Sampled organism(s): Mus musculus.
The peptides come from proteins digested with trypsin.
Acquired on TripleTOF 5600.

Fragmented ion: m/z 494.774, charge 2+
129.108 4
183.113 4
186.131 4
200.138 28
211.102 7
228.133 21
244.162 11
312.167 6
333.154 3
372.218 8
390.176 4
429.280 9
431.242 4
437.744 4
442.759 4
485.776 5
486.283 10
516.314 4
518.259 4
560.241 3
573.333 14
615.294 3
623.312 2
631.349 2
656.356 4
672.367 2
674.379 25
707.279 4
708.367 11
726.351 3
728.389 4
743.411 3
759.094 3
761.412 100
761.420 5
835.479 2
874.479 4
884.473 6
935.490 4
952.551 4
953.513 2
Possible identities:
#1 NLSTGSGKPK	0.99
Matched intensity: 61%
Bonds covered: 6 of 9
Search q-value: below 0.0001
Protein: Glycine N-acyltransferase (Glyat, Q91XE0)
Position in protein: 152-161
Organism: Mus musculus
Order not fixed by the main ion series: N1-L2, G7-K8, P9-K10
Assigned peaks: 244.16 y2, 429.28 y4, 516.31 y5, 573.33 y6, 674.38 y7, 761.41 y8, 228.13 b2, 200.14 a2